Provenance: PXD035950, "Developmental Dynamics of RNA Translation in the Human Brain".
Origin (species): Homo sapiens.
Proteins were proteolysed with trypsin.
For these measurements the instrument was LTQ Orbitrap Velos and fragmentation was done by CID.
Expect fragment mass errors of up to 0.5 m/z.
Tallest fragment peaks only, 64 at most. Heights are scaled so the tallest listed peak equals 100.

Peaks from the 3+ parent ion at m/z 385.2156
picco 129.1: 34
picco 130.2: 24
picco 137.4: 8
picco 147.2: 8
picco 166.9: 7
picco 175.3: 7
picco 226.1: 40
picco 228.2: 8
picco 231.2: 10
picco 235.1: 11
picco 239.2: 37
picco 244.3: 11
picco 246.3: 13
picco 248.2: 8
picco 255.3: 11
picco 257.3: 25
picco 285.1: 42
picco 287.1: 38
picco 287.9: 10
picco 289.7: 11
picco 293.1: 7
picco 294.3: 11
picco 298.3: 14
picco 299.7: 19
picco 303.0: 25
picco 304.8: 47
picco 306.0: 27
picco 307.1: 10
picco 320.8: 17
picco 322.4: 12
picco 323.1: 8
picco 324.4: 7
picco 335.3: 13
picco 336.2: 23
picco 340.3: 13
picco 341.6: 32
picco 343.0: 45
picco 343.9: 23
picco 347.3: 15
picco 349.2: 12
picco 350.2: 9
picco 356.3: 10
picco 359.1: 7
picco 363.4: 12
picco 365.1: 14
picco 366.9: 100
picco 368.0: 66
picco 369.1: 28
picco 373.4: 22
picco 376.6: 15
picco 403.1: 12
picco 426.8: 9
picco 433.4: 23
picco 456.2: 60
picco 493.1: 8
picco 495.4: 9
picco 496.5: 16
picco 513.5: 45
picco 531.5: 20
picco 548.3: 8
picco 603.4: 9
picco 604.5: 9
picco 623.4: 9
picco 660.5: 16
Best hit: QQQPEAALLR
Confidence in the match: 0.55
Alternatives: DKHIEEVRK, 0.20; none of these, 0.25
More than one peptide fits the precursor and some of the fragments.
Ions assigned for the leading candidate: 175.3 is y_1; 513.5 is y_9(2+); 341.6 is b_6(2+); 239.2 is b_2-18